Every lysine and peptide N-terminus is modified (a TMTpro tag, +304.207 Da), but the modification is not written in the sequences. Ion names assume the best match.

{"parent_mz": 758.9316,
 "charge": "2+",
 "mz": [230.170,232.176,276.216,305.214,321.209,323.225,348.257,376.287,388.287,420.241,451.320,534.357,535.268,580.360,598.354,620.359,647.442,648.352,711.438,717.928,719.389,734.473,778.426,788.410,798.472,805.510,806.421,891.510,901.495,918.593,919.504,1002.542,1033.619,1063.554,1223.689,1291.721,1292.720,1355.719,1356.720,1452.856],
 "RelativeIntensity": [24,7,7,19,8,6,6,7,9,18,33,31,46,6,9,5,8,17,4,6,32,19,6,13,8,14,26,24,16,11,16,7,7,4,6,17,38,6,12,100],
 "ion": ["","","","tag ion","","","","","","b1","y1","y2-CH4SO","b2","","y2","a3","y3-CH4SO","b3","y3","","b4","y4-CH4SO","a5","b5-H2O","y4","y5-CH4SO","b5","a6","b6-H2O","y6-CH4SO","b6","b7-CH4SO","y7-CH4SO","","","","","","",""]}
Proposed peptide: DDLASIM(ox)K
Chance of being right: 99%
Modifications: oxidation on M7
Formula: C53[13C]14H115N11[15N]4O21S
Calculated monoisotopic mass: 1515.8464 Da
Bond coverage: 7 of 7
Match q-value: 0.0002
Source protein: Galactose-1-phosphate uridylyltransferase (Galt, Q03249)
Location: 273-280
Precursor neutral mass: 1515.849 Da

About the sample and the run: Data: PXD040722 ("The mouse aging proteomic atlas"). The origin of the sample is Mus musculus. Proteins were cut into peptides with trypsin. Data were collected on Orbitrap Fusion Lumos.